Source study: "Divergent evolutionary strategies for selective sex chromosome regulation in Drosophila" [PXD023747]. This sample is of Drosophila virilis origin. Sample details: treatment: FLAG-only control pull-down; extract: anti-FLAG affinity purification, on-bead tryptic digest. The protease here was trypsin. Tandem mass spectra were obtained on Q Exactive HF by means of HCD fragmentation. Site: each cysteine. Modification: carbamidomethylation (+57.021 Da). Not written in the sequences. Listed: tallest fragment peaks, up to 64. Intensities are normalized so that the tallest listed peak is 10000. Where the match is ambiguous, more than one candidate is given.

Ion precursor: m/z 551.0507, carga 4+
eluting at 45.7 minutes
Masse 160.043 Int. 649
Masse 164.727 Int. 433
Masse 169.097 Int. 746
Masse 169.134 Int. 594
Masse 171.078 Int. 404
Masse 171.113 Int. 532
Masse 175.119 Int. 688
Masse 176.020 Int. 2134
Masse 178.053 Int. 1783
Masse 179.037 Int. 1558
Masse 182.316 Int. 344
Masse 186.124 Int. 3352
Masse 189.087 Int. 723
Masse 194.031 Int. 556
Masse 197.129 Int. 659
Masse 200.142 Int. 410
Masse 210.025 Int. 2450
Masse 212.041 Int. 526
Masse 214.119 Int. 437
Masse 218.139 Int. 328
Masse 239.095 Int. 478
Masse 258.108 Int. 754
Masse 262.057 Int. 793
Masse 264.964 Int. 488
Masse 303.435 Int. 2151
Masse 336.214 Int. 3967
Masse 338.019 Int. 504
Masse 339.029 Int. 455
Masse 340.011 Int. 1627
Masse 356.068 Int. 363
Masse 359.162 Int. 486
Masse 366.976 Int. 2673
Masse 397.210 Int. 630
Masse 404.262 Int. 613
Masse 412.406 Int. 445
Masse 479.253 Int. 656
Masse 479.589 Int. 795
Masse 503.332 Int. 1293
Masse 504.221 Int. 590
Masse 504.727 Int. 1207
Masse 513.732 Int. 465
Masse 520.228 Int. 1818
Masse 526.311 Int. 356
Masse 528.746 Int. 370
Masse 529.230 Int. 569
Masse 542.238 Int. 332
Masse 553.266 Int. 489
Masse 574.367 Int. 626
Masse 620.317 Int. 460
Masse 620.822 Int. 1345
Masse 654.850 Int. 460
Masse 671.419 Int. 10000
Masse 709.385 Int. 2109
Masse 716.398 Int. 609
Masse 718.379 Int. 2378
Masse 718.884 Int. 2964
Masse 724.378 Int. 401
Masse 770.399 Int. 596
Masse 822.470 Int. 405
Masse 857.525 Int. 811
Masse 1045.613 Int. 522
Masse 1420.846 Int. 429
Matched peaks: y1 +R 175.119 | y3 +TK 404.262 | y4 +V 503.332 | y5 +A 574.367 | y6 +P 671.419 | y6++ 336.214 | y8 +SV 857.525 | y10 +ST 1045.613 | y14++ 716.398 | b2 +AK 200.142 | b8 770.399 | int(PVEA) 397.210
Peptide call: AKPVEASSPTSTSTSVPAVTKR (90%)
Modified residues: none
Chemical formula: C93H161N27O34
Error: +1.7 ppm
Matched intensity: 30%
Cleavages seen: 9 of 21
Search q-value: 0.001
Protein: Uncharacterized protein, isoform A (Dvir\GJ14769, B4MEJ1)
Protein positions: 784-805
Protein's organism: Drosophila virilis
Observed mass: 2200.174 Da
Residues whose order the peaks leave open: A1-K2, P3-S8, P9-T12, S13-T14, S15-V16, T20-K21